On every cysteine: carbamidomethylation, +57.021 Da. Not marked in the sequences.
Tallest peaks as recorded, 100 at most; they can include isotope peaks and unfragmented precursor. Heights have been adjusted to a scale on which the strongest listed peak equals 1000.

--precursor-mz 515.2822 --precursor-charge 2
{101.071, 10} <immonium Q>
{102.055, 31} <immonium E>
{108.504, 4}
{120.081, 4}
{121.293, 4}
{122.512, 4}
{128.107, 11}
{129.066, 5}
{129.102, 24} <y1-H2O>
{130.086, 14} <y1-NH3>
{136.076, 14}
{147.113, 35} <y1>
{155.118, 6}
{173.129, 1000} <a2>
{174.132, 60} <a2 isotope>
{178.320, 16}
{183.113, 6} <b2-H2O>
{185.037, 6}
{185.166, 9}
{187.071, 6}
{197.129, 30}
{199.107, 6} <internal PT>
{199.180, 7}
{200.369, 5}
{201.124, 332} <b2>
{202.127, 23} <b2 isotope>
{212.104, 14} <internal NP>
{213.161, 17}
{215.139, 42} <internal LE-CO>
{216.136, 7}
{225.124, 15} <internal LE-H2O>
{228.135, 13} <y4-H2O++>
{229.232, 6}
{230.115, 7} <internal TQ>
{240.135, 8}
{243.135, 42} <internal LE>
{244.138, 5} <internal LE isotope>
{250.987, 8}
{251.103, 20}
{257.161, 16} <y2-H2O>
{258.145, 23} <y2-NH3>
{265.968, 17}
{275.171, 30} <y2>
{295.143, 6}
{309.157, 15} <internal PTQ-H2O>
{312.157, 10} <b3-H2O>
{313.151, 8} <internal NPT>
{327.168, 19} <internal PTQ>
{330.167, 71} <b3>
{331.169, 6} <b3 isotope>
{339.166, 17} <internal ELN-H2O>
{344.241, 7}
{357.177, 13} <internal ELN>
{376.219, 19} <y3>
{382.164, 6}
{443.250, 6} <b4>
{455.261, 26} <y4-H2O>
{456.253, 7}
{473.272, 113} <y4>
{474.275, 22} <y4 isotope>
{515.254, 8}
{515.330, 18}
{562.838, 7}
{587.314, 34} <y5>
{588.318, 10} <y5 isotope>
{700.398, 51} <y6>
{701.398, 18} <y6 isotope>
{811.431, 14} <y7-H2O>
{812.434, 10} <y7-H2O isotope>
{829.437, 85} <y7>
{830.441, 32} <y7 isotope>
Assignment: SLELNPTQK [99%]
Modifications: none
Chemical formula: C44H76N12O16
Calculated monoisotopic mass: 1028.5502 Da
Error: -0.4 ppm
Matched intensity: 90%
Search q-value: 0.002
Order not fixed by the main ion series: S1-L2

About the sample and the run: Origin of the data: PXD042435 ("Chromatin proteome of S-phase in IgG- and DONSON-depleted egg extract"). Sampled organism(s): Xenopus laevis. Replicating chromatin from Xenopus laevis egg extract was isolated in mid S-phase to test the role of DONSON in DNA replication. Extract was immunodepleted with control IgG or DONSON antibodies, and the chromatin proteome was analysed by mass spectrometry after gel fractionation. Sample details: material: egg extract replicating chromatin; fraction: band 03. The proteins had been digested by trypsin. The data come from Orbitrap Fusion Lumos.